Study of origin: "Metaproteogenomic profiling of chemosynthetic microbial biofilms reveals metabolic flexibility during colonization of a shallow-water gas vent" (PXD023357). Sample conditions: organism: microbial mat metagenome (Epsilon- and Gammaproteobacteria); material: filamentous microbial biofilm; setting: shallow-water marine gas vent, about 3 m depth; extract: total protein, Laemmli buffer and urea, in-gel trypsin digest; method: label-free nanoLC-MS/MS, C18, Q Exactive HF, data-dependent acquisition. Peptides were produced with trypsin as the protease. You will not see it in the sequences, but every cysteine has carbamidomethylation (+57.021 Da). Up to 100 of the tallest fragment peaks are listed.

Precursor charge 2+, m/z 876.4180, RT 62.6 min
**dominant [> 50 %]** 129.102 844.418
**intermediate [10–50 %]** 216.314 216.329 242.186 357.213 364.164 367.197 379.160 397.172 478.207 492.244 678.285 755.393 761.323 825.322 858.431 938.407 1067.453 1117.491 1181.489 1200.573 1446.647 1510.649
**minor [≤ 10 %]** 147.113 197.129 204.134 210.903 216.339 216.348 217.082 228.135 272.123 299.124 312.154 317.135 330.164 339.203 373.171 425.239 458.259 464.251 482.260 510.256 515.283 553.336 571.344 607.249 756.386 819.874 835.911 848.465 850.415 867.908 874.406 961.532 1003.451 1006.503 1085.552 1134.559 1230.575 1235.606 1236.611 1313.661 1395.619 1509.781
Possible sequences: {"LKDTLNEIM[+15.9949]AENCGK": 0.99}
Mods: oxidation on M9
Precursor mass error: -0.9 ppm
Intensity explained: 57%
Cleavages seen: 14 of 14
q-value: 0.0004
Order taken from the database: none
Annotated peaks: 129.102 [y1-H2O] | 844.418 [prec-CH4SO(2+)] | 678.285 [y6] | 1510.649 [y13] | 1181.489 [y10] | 242.186 [b2] | 1117.491 [y10-CH4SO] | 478.207 [y4] | 761.323 [y7-CH4SO] | 825.322 [y7] | 364.164 [y3] | 357.213 [b3] | 1446.647 [y13-CH4SO] | 1067.453 [y9] | 938.407 [y8] | 204.134 [y2] | 607.249 [y5] | 874.406 [y8-CH4SO] | 571.344 [b5] | 1003.451 [y9-CH4SO] | 867.908 [prec-NH3(2+)] | 553.336 [b5-H2O] | 312.154 [int. DTL-H2O] | 1395.619 [y12] | 1230.575 [y11-CH4SO] | 458.259 [b4] | 819.874 [y14(2+)] | 339.203 [b3-H2O] | 147.113 [y1] | 330.164 [int. DTL]